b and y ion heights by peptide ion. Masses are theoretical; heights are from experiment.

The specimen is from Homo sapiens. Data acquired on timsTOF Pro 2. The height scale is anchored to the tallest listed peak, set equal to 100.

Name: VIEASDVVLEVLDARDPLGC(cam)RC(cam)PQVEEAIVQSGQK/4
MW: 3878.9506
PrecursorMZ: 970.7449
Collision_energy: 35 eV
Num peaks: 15
342.202 100 b(3)
413.239 46 b(4)
480.261 63 y(9) 2+
500.271 50 b(5)
615.298 42 b(6)
646.352 39 y(6)
714.367 67 b(7)
759.436 75 y(7)
805.443 94 b(15) 2+
813.435 45 b(8)
926.519 62 b(9)
1088.558 62 y(10)
1154.630 30 b(11)
1267.714 37 b(12)
1382.741 28 b(13)

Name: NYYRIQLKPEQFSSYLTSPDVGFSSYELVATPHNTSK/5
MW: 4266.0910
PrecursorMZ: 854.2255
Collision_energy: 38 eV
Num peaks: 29
342.177 89 y(6) 2+
449.235 76 y(4)
598.817 71 y(11) 2+
680.349 63 y(12) 2+
683.347 35 y(6)
710.362 57 b(5)
767.381 80 y(14) 2+
784.395 70 y(7)
834.431 72 b(13) 2+
838.421 54 b(6)
840.915 6 y(15) 2+
855.432 77 y(8)
869.426 100 y(16) 2+
877.947 43 b(14) 2+
951.505 66 b(7)
954.500 59 y(9)
959.478 57 b(15) 2+
976.473 62 y(18) 2+
1016.020 30 b(16) 2+
1025.000 61 y(19) 2+
1066.544 51 b(17) 2+
1067.584 21 y(10)
1068.516 13 y(20) 2+
1079.600 53 b(8)
1110.060 70 b(18) 2+
1119.040 64 y(21) 2+
1216.100 21 b(20) 2+
1305.695 30 b(10)
1533.754 34 y(14)

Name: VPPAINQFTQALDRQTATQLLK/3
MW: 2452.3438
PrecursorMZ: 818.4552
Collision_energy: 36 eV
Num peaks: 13
478.302 22 b(5)
587.333 32 y(10) 2+
592.345 15 b(6)
720.404 19 b(7)
793.947 25 y(14) 2+
931.510 18 y(16) 2+
988.532 48 y(17) 2+
1041.042 32 b(19) 2+
1045.074 6 y(18) 2+
1058.632 27 y(9)
1080.592 8 y(19) 2+
1097.584 49 b(20) 2+
1129.119 100 y(20) 2+

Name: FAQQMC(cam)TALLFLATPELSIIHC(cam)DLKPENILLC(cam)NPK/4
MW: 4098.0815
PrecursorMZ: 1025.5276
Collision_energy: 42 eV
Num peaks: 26
347.171 67 b(3)
475.230 57 b(4)
599.318 68 y(10) 2+
606.270 75 b(5)
766.301 56 b(6)
857.437 51 y(14) 2+
857.491 50 y(7)
867.349 35 b(7)
938.386 91 b(8)
971.534 75 y(8)
982.508 100 y(16) 2+
1051.470 72 b(9)
1082.566 65 y(18) 2+
1139.108 72 y(19) 2+
1164.554 43 b(10)
1193.619 50 b(21) 2+
1197.630 56 y(10)
1252.156 94 y(21) 2+
1302.680 66 y(22) 2+
1311.622 33 b(11)
1325.725 45 y(11)
1331.147 55 b(23) 2+
1338.198 64 y(23) 2+
1394.740 48 y(24) 2+
1495.744 61 b(13)
1524.817 48 y(26) 2+

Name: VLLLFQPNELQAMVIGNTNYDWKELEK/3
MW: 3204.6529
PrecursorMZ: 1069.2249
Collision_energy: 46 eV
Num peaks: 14
326.244 75 b(3)
439.328 23 b(4)
586.396 49 b(5)
646.377 49 y(5)
714.455 65 b(6)
748.854 75 y(12) 2+
854.931 60 y(14) 2+
947.483 7 y(7)
1110.547 86 y(8)
1246.610 100 y(21) 2+
1310.639 37 y(22) 2+
1384.173 73 y(23) 2+
1440.715 36 y(24) 2+
1496.702 51 y(12)

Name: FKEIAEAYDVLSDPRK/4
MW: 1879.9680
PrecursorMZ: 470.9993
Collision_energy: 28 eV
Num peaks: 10
400.267 45 y(3)
465.256 100 y(8) 2+
589.334 24 b(5)
602.326 35 y(5)
715.410 40 y(6)
718.377 25 b(6)
738.888 27 y(13) 2+
814.478 29 y(7)
1067.504 38 b(9)
1092.568 45 y(9)

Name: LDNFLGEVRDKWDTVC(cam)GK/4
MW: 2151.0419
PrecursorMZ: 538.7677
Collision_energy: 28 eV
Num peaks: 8
564.281 49 y(5)
660.335 100 b(6)
679.308 44 y(6)
746.864 92 y(12) 2+
775.375 85 y(13) 2+
831.917 46 y(14) 2+
905.451 61 y(15) 2+
962.473 15 y(16) 2+